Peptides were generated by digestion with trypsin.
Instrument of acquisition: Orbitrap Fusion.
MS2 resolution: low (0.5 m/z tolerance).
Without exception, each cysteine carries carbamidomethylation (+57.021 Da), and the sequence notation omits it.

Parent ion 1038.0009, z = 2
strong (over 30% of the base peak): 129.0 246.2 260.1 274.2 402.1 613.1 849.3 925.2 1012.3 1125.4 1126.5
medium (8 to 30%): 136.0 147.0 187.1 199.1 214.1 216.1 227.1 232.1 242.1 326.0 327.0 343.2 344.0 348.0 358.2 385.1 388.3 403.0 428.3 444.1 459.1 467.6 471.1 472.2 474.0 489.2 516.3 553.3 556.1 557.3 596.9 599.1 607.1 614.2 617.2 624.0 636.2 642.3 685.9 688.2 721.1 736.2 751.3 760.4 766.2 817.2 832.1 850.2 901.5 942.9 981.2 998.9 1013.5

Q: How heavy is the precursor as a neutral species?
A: M = (m/z − 1.00728) × 2 = 2073.987 Da.

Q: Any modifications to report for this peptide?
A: Negative.

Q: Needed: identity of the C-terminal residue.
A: Lysine (K)

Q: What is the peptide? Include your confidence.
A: CLQSQFSVLYNESMQIK [near certain, 99%]

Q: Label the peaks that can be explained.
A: 129.0 y1-H2O; 136.0 imm. Y; 147.0 y1; 242.1 y2-H2O; 246.2 a2; 260.1 y2; 274.2 b2; 385.1 b3-NH3; 388.3 y3; 402.1 b3; 471.1 b4-H2O; 489.2 b4; 599.1 b5-H2O; 613.1 y10^2+; 617.2 b5; 736.2 a6; 849.3 y7; 850.2 y7 M+1; 901.5 y15^2+; 1012.3 y8; 1013.5 y8 M+1; 1125.4 y9; 1126.5 y9 M+1